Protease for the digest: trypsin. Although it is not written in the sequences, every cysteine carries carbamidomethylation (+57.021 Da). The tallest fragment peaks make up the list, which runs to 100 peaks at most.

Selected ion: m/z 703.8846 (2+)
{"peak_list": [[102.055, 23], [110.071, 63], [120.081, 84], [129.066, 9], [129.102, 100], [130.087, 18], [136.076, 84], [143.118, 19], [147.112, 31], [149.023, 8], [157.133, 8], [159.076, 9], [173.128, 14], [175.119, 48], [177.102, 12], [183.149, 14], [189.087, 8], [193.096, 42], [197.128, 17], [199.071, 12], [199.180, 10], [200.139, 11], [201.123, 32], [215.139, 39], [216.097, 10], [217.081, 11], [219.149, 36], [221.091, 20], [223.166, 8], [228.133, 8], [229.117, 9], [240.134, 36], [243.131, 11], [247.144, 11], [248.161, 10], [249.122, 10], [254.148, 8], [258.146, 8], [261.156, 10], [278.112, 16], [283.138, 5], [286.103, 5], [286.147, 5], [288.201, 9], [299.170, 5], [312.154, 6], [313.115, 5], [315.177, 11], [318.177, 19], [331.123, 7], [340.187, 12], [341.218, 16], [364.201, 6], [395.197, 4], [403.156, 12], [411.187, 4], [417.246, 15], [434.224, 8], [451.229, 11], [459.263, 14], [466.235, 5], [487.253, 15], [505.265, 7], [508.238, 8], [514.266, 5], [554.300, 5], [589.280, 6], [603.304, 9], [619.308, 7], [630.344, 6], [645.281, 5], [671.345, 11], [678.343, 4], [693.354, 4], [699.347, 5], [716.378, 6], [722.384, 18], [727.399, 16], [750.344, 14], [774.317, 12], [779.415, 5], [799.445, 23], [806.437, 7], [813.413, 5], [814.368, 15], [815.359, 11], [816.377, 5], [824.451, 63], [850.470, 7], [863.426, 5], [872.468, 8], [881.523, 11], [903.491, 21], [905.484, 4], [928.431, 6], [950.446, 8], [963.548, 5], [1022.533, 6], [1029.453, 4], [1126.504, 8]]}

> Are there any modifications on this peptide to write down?
No modification to report.

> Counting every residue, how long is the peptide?
Length: 12 residues.

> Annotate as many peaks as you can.
imm E 102.055, imm F 120.081, y1-H2O+ 129.102, y1-NH3+ 130.087, y1+ 147.112, a2+ 219.149, b2+ 247.144, y2+ 261.156, y3+ 318.177, y4+ 417.246, b4-NH3+ 487.253, y6+ 693.354, y7+ 806.437, y8+ 903.491

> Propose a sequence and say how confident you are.
* FVEKPIEFVGNK: confident

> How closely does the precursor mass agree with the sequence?
The calculated value is m/z 703.8876, and the resulting error is -4.2 ppm.

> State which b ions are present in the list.
b2.

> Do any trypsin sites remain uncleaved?
Missed cleavages: none.

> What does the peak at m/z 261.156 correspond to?
For m/z 261.156, the assignment is y2+: the last 2 residues (NK), charge 1+.